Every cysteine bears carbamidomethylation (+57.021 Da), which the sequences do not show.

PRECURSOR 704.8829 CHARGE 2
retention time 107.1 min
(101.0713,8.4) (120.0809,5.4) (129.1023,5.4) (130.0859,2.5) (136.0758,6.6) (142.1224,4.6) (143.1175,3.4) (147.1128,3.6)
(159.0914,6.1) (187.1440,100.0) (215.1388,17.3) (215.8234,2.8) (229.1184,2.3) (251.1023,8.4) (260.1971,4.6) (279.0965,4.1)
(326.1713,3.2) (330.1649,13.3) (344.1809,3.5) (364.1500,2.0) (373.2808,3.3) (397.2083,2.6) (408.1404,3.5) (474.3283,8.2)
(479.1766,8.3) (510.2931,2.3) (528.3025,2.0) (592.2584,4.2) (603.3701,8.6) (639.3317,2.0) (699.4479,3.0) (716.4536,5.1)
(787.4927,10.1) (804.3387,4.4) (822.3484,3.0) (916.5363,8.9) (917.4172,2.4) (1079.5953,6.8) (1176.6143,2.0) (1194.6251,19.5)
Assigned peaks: 147.1128 y1 +K | 260.1971 y2 +L | 373.2808 y3 +L | 474.3283 y4 +T | 603.3701 y5 +E | 716.4536 y6 +I | 787.4927 y7 +A | 916.5363 y8 +E | 1079.5953 y9 +Y | 1194.6251 y10 +N(deam) | 215.1388 b2 +TI | 330.1649 b3 +N(deam) | 129.1023 y1-H2O | 130.0859 y1-NH3 | 1176.6143 y10-H2O | 917.4172 b8-H2O | 187.1440 a2 | 229.1184 int IN(deam) | 251.1023 int N(deam)Y-CO | 279.0965 int N(deam)Y | 326.1713 int IET-H2O | 344.1809 int IET | 364.1500 int YEA | 408.1404 int N(deam)YE | 479.1766 int N(deam)YEA | 136.0758 imm. Y
First choice: TIN(deam)YEAIETLLK
Estimated confidence: 99%
Modified residues: deamidation on N3; Calculated monoisotopic mass: 1407.7497 Da; Precursor error: +1.1 ppm; Intensity explained: 83%; Cleavages seen: 10 of 11; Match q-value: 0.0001

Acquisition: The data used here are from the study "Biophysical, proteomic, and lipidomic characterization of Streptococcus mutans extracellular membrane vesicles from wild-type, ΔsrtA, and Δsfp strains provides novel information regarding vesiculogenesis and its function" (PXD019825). Sample species: Streptococcus mutans serotype C. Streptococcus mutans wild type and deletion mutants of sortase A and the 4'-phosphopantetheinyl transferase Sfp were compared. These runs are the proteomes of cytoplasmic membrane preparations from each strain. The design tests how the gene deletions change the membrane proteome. The sample: material: cytoplasmic membrane; medium: Terleckyj defined medium; genotype: srtA deletion. The peptides come from proteins digested with trypsin. Acquisition instrument: Q Exactive HF.